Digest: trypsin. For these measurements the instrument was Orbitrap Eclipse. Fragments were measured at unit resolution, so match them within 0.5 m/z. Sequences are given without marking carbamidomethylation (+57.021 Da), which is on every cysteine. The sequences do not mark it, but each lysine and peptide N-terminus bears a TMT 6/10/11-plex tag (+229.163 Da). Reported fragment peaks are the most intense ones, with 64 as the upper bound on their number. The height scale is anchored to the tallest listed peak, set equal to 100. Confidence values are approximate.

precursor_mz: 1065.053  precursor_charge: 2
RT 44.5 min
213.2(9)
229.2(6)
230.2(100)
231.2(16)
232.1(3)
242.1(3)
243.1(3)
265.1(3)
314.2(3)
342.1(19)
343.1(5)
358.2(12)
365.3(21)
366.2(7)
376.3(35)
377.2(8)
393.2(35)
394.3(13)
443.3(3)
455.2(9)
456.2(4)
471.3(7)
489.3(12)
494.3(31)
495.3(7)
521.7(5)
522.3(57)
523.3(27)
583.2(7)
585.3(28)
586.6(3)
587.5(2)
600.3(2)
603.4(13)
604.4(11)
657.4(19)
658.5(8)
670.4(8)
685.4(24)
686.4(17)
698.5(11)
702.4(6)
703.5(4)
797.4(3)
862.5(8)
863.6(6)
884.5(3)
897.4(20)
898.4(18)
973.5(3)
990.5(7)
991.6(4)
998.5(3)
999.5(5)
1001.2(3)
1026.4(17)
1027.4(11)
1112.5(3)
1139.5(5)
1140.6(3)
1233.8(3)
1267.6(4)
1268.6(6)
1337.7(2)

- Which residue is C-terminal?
  Lysine, K.

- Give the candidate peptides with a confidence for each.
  {"YEYPDELQCVNLK": "99%"}

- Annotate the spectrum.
  358.2: y_1-H2O, 365.3: a_1, 376.3: y_1, 377.2: y_1 isotope, 393.2: b_1, 394.3: b_1 isotope, 471.3: y_2-H2O, 489.3: y_2, 494.3: a_2, 522.3: b_2, 523.3: b_2 isotope, 585.3: y_3-H2O, 603.4: y_3, 657.4: a_3, 685.4: b_3, 702.4: y_4, 862.5: y_5, 897.4: b_5, 973.5: y_6-NH3, 990.5: y_6, 991.6: y_6 isotope, 998.5: a_6, 1026.4: b_6, 1027.4: b_6 isotope, 1139.5: b_7, 1140.6: b_7 isotope, 1267.6: b_8

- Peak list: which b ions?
  b1, b2, b3, b5, b6, b7 and b8.

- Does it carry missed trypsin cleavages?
  Zero missed sites.